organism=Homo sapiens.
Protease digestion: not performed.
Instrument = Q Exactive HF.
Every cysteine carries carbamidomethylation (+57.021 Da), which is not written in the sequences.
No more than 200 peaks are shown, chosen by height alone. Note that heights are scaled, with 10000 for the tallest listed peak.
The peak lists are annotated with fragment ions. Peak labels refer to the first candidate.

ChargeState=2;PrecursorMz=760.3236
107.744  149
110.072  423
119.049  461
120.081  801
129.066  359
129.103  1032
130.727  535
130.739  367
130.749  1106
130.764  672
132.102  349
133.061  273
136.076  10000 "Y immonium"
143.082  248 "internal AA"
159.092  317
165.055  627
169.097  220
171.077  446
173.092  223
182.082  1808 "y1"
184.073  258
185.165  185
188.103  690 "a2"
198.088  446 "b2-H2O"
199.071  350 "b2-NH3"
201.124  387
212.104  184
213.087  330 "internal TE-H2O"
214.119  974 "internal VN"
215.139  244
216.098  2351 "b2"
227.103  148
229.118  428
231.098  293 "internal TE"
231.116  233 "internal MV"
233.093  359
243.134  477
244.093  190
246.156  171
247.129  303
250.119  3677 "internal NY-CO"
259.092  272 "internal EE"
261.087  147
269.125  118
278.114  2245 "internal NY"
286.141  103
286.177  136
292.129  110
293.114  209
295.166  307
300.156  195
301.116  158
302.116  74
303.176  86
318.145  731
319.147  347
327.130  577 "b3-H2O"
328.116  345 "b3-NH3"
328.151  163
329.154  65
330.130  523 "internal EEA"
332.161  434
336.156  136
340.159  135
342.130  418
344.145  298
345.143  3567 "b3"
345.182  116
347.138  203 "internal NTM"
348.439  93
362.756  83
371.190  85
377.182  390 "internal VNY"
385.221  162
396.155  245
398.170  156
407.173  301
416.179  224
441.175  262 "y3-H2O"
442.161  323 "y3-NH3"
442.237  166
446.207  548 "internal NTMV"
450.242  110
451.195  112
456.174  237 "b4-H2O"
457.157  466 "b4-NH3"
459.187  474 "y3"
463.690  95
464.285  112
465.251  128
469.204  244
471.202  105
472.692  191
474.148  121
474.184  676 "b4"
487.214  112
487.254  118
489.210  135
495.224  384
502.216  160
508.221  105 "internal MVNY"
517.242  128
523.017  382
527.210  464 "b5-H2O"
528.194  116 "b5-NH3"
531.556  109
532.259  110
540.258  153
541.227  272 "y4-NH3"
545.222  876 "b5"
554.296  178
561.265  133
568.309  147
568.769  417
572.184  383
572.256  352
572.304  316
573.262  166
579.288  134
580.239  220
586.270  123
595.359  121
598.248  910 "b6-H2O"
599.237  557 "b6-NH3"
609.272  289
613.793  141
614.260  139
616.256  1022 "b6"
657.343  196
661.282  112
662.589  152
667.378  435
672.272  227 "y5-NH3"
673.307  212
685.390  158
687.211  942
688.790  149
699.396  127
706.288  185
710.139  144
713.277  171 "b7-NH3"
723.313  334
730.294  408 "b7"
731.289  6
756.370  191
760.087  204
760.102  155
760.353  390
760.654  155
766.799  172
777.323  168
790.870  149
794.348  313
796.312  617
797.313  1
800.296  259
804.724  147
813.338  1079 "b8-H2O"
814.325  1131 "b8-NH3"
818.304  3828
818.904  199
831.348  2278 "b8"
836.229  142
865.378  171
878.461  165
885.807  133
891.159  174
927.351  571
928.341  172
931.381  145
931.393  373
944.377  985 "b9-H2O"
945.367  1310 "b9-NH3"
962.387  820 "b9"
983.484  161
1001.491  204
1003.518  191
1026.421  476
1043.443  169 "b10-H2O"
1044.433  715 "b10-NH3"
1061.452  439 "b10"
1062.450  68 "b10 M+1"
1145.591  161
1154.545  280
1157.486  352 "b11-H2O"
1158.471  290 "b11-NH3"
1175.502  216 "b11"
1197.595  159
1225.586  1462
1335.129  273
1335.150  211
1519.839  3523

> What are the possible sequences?
NTEEAANTMVNYY (0.99)

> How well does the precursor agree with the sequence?
m/z (calc) = 760.3221; error = +2.0 ppm.

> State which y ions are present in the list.
y1 and y3.

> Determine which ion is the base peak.
You are looking at Y immonium at m/z 136.076, which corresponds to the immonium ion of tyrosine.

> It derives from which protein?
Polypyrimidine tract-binding protein 1 (PTBP1, P26599), residues 102 to 114.